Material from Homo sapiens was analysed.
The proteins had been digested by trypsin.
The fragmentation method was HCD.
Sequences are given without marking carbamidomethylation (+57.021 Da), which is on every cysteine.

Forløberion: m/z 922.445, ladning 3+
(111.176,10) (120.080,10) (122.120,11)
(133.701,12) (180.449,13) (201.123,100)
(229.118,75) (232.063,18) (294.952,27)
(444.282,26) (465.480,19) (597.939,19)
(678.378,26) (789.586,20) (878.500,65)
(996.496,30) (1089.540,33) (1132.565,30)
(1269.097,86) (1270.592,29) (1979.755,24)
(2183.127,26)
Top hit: VEDGTSSVTVLSHEEDAMSLFSPSIK
Match confidence: possible
Explained peaks:
(111.176,10)(unknown) (120.080,10)(imm F) (122.120,11)(unknown)
(133.701,12)(unknown) (180.449,13)(unknown) (201.123,100)(a2)
(229.118,75)(b2) (232.063,18)(unknown) (294.952,27)(unknown)
(444.282,26)(y4) (465.480,19)(unknown) (597.939,19)(unknown)
(678.378,26)(y6) (789.586,20)(unknown) (878.500,65)(y8)
(996.496,30)(unknown) (1089.540,33)(unknown) (1132.565,30)(y21++)
(1269.097,86)(y24++) (1270.592,29)(unknown) (1979.755,24)(unknown)
(2183.127,26)(unknown)